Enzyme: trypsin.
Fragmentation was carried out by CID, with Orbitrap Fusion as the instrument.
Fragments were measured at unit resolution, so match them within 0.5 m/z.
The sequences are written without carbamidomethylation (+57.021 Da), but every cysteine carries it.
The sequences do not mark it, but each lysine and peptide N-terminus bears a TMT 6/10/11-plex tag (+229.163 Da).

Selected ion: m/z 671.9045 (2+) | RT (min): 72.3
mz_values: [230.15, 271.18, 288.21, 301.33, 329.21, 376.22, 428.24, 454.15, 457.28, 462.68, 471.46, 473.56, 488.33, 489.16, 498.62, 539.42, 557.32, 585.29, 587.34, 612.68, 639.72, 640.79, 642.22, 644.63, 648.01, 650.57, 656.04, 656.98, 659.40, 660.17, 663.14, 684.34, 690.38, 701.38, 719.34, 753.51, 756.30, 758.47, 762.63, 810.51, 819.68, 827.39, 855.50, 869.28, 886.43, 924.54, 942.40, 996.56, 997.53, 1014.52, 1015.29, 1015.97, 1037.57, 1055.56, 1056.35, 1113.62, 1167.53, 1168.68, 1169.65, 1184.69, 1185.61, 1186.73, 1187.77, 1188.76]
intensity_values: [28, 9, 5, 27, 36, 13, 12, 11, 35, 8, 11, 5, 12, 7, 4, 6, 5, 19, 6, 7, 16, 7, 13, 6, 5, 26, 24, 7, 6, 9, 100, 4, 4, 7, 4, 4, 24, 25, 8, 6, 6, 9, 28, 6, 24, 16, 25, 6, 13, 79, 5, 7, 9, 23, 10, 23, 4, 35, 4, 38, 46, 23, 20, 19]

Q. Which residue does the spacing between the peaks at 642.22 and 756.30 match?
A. The gap comes to 114.08. The residue that fits is asparagine (N), residue mass 114.04.

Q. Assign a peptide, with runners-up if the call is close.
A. VQQGNVSILR
Conf.: near certain, 99%

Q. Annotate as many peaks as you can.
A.
m/z 663.14: parent-H2O^2+
m/z 1014.52: y9
m/z 329.21: b1
m/z 457.28: b2
m/z 1168.68: b9
m/z 855.50: b6
m/z 301.33: a1
m/z 942.40: b7
m/z 758.47: y7
m/z 756.30: b5
m/z 886.43: y8
m/z 1055.56: b8
m/z 585.29: b3
m/z 924.54: b7-H2O
m/z 997.53: y9-NH3
m/z 642.22: b4
m/z 488.33: y4
m/z 271.18: y2-NH3
m/z 1037.57: b8-H2O
m/z 701.38: y6
m/z 587.34: y5
m/z 996.56: y9-H2O
m/z 288.21: y2
m/z 557.32: a3
m/z 684.34: y6-NH3
m/z 1169.65: b9 isotope

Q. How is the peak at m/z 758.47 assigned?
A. The peak at m/z 758.47 is the ion y7, which here means the last 7 residues (GNVSILR), charge 1+.

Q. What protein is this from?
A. Nuclear pore complex protein (PAPYR_5333, A0ABQ8UJ38), residues 1179 to 1188.

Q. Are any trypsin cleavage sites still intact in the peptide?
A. Missed sites: 0.